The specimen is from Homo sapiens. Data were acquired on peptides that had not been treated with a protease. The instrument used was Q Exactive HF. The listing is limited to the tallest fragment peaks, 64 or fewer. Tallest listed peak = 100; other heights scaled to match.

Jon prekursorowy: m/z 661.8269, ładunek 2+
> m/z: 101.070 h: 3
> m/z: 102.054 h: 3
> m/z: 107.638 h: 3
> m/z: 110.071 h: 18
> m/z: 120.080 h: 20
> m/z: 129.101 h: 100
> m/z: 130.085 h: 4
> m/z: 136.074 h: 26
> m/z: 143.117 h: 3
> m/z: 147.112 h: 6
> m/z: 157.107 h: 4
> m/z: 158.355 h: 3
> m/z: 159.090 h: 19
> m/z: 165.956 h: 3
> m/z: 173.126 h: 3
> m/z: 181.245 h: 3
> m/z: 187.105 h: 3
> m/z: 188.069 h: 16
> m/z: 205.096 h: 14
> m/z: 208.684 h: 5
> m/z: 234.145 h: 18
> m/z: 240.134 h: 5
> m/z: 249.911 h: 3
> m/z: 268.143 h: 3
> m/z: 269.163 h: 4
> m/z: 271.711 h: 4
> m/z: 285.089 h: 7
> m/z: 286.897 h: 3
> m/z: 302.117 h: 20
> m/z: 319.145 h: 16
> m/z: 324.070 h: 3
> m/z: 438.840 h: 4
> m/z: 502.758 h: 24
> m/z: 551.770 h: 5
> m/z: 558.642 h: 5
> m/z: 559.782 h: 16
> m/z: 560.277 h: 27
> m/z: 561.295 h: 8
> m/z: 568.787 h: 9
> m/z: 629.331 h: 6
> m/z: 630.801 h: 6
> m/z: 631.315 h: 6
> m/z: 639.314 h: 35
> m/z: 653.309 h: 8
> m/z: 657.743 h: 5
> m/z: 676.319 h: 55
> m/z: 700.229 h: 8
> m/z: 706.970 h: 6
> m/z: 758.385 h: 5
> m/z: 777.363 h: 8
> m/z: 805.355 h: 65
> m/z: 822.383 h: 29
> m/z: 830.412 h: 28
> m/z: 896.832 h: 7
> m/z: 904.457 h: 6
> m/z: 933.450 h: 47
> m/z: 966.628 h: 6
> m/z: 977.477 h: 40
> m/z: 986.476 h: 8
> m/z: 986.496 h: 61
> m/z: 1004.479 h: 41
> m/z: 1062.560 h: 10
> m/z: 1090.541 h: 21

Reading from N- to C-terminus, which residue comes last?
W = tryptophan.

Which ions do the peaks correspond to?
Imm-Q = 101.070, Imm-E = 102.054, Imm-F = 120.080, Imm-W = 159.090, y1 = 205.096, b2-17 = 268.143, y2-17 = 302.117, y2 = 319.145, b8^2 = 502.758, b9^2 = 559.782, b4 = 561.295, y5-18 = 629.331, prec-17^2 = 653.309, b5 = 676.319, a6 = 777.363, b6 = 805.355, b7 = 933.450, b8-18 = 986.476, b8 = 1004.479

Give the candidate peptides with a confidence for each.
1) RQFEDEKANW (0.99)